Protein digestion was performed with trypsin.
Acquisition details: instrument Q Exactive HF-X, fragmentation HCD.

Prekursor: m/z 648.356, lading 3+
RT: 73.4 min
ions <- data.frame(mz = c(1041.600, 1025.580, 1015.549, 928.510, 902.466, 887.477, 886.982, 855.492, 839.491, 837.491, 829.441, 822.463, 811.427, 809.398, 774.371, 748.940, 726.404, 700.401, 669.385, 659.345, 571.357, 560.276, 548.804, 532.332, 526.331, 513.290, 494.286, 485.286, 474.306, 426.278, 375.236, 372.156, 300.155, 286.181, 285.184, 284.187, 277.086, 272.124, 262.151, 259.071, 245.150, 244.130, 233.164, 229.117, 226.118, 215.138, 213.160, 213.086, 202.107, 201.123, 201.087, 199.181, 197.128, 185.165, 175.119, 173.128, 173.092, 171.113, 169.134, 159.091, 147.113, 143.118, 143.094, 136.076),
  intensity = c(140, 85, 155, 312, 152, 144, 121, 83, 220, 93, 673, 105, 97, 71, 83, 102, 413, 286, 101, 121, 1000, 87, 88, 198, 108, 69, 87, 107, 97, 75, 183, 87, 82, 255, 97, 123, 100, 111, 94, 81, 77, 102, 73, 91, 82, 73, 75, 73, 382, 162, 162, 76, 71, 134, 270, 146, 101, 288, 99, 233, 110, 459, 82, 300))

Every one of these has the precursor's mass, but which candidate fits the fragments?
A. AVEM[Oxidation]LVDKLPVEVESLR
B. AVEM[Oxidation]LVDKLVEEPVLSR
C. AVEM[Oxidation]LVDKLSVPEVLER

Answer: B
b and y ions with a match: 14 for A, 20 for B and 13 for C.

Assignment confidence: very high
Peak identities: 143.118 a2 | 169.134 PV-CO internal | 171.113 b2 | 173.128 LS-CO internal | 175.119 y1 | 185.165 LV-CO internal | 197.128 PV internal | 201.123 LS internal | 213.160 LV internal | 229.117 VE internal | 244.130 DK internal | 262.151 y2 | 277.086 EM[Oxidation] internal | 286.181 y5++ | 300.155 b3 | 375.236 y3 | 474.306 y4 | 548.804 b10-H2O++ | 560.276 b5 | 571.357 y5 | 659.345 b6 | 700.401 y6 | 748.940 y13++ | 774.371 b7 | 811.427 y7-H2O | 822.463 y14++ | 829.441 y7 | 886.982 y15++ | 887.477 y15++ M+1 | 902.466 b8 | 928.510 y8 | 1015.549 b9 | 1041.600 y9